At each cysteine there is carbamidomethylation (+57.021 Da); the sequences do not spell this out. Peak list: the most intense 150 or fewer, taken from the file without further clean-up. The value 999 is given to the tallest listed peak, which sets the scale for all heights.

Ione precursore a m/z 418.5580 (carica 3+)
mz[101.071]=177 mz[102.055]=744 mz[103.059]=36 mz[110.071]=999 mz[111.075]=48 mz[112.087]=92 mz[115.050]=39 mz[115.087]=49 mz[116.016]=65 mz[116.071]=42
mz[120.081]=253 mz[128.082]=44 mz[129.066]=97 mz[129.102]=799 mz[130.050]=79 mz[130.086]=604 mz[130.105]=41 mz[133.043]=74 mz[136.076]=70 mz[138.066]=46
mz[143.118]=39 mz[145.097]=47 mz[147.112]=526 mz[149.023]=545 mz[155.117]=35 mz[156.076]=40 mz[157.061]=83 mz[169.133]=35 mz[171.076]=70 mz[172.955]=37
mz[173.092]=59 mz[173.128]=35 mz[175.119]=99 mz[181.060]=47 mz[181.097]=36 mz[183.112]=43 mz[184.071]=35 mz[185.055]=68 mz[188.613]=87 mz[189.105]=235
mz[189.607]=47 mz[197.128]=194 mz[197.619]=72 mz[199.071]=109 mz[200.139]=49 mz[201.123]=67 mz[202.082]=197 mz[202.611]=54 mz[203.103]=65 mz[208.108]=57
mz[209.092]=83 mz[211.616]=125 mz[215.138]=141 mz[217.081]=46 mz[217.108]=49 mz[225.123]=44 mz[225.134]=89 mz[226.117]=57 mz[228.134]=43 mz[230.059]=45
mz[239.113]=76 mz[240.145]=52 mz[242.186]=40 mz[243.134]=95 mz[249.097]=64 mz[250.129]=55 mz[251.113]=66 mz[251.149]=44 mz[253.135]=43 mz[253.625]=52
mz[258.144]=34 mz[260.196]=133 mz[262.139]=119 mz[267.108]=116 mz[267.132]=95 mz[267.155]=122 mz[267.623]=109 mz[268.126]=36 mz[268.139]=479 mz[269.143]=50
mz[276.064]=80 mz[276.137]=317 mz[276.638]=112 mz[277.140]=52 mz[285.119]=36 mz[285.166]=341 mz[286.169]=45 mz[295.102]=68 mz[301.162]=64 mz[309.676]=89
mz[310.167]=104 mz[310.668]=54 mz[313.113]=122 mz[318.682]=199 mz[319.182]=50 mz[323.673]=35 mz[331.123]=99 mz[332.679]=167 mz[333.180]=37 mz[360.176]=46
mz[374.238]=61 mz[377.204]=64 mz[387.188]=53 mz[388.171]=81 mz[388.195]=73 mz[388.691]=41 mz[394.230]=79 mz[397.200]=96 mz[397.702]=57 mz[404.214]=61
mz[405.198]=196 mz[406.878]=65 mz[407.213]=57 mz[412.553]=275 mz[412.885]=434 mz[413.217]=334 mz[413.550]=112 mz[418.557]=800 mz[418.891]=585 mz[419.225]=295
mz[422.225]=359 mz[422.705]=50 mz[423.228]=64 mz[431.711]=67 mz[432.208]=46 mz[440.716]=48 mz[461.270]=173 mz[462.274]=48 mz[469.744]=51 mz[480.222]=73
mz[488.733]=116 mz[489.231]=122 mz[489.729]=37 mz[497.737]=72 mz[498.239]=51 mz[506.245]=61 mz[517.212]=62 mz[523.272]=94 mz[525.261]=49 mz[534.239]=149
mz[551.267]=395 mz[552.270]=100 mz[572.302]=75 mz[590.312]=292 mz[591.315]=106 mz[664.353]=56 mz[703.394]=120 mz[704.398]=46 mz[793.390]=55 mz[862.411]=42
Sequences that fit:
  QRHEIESNLK (very strong)
Modifications: none
Chemical formula: C52H88N18O18
Monoisotopic mass: 1252.6524 Da
Mass error: -0.2 ppm
Share of listed intensity explained: 73%
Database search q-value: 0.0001
Annotation:
- imm H, 110.071
- prec^3+, 418.557
- y1-H2O, 129.102
- imm E, 102.055
- y1-NH3, 130.086
- prec^3+ 13C, 418.891
- y1, 147.112
- b2-NH3, 268.139
- prec-NH3^3+, 412.885
- b4, 551.267
- b3, 422.225
- b2, 285.166
- prec-NH3^3+ 13C, 413.217
- b4^2+, 276.137
- prec^3+ 13C2, 419.225
- y5, 590.312
- prec-H2O^3+, 412.553
- int(SN), 202.082
- b3-NH3, 405.198
- a1, 101.071
- y4, 461.270
- b5^2+, 332.679
- b4-NH3, 534.239
- int(EI-CO), 215.138
- y2, 260.196
- b3^2+, 211.616
- b2-H2O, 267.155
- int(ESN-H2O), 313.113
- b8-H2O^2+ 13C, 489.231
- y6, 703.394
- b8-H2O^2+, 488.733
- int(HE), 267.108
- prec-NH3^3+ 13C2, 413.550
- b4^2+ 13C, 276.638
- b4-NH3^2+, 267.623
- int(ES-H2O), 199.071
- y5 13C, 591.315
- b4 13C, 552.270
- int(ESN), 331.123
- b6^2+, 397.200
- b4-H2O^2+, 267.132
- int(EI), 243.134
- a4, 523.272
- imm R-NH3, 112.087
- a3, 394.230
- int(HE-CO), 239.113
- y5-H2O, 572.302
- b6-H2O^2+, 388.195
- b8^2+, 497.737
- b7-H2O^2+, 431.711
- b3-NH3^2+, 203.103
- b3 13C, 423.228
- int(HE-H2O), 249.097
- y3, 374.238
- b3-H2O, 404.214
- b6^2+ 13C, 397.702
- b5, 664.353
- b6, 793.390
- b3-H2O^2+, 202.611
- b4^2+ 13C2, 277.140
- b8^2+ 13C, 498.239
- b2-NH3 13C, 269.143
- int(NL-CO), 200.139
- imm H 13C, 111.075
- b7^2+, 440.716
- y4 13C, 462.274
- b7-H2O^2+ 13C, 432.208
- int(ES), 217.081
- y6 13C, 704.398
- b2 13C, 286.169
- int(EI-H2O), 225.123
- int(NL), 228.134
- b7-H2O, 862.411
- y1-H2O 13C, 130.105
- y2-H2O, 242.186
- b5^2+ 13C, 333.180
- b8-H2O^2+ 13C2, 489.729
- b4-NH3^2+ 13C, 268.126
- imm E 13C, 103.059
- b5-H2O^2+, 323.673
- int(SN-H2O), 184.071

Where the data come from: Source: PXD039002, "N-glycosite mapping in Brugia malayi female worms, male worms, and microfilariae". The biological material was derived from Brugia malayi. The digest was prepared with trypsin. The experiment used Q Exactive as its mass spectrometer.